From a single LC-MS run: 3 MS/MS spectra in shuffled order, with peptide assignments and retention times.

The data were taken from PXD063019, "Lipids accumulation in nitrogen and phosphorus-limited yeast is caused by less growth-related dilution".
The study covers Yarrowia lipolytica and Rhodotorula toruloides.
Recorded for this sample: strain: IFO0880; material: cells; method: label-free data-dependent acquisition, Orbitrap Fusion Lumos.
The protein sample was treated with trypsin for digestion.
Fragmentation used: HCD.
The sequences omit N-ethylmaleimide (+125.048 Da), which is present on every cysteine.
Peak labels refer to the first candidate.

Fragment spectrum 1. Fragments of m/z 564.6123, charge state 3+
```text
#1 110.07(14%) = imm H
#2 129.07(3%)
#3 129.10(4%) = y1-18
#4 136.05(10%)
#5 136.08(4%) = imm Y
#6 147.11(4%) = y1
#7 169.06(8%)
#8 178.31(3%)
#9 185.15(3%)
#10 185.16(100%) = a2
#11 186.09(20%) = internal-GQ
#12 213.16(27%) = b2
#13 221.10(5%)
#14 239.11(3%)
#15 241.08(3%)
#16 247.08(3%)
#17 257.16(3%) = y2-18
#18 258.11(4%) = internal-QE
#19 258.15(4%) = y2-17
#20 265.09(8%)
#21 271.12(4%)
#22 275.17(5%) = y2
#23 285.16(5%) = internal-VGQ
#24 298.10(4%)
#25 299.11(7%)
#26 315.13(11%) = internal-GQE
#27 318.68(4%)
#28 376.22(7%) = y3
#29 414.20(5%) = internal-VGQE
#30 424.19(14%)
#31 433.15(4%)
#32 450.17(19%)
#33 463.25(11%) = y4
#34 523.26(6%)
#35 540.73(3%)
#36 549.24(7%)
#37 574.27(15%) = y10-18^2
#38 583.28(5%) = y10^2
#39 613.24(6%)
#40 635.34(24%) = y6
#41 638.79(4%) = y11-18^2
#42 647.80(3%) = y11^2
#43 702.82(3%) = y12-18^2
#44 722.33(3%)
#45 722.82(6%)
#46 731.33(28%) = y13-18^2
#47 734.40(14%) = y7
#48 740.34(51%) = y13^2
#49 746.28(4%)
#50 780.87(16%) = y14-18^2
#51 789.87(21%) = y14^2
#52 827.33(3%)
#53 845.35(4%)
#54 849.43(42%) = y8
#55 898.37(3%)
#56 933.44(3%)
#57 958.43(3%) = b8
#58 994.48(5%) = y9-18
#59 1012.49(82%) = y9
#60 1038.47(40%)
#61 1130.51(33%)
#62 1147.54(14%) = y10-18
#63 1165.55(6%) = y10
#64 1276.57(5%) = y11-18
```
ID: IVGQEH[Oxidation]YDVATSTQK 90%
Elution time: 28.4 minutes

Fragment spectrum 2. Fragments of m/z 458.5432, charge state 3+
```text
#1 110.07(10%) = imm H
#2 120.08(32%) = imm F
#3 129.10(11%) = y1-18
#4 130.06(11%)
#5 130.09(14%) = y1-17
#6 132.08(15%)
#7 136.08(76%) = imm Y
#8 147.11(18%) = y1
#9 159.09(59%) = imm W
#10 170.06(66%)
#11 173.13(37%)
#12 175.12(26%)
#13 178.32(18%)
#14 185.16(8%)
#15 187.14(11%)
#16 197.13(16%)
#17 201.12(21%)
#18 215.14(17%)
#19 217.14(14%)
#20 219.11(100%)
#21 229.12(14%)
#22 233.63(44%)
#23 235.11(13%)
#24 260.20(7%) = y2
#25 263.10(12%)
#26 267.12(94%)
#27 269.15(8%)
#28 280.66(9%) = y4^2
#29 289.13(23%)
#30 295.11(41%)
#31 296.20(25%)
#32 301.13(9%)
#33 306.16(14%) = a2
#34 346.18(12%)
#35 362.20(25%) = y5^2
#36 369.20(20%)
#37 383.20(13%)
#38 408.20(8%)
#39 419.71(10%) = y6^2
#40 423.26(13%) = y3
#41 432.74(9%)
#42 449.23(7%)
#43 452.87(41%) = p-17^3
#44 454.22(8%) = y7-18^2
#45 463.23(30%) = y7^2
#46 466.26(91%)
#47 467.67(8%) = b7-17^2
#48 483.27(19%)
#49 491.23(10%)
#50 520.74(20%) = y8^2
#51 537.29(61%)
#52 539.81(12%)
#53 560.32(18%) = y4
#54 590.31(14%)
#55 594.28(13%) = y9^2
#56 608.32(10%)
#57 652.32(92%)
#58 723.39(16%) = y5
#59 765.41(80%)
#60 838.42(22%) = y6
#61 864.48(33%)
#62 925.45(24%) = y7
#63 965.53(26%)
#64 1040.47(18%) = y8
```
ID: WFDSN[Deamidated]YHYIK 99%
Elution time: 56.9 minutes

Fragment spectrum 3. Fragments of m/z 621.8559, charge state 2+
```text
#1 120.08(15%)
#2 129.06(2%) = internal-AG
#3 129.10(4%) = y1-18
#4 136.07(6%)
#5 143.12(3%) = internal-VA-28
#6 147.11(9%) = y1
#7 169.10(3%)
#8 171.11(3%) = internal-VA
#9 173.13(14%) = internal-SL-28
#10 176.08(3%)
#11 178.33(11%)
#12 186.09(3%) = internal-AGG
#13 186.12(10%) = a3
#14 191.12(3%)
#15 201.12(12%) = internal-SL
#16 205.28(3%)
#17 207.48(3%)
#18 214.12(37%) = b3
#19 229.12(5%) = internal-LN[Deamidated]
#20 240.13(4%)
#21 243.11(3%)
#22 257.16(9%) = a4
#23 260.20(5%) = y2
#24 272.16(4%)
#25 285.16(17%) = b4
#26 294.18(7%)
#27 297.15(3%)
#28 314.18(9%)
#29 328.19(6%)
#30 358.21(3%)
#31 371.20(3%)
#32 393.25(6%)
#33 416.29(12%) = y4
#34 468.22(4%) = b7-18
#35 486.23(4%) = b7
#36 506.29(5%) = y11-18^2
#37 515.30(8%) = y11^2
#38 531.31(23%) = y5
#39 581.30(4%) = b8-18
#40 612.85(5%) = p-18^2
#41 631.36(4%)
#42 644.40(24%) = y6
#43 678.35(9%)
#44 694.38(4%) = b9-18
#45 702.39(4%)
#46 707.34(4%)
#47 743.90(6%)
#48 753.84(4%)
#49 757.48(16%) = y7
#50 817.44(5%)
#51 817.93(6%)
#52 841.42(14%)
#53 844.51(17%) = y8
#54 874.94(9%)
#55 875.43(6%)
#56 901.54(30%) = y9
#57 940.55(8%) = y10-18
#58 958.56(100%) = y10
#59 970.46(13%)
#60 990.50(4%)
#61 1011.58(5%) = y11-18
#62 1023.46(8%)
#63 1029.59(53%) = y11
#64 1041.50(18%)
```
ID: GGVAGGSLLN[Deamidated]GVLK 99%
Elution time: 70.7 minutes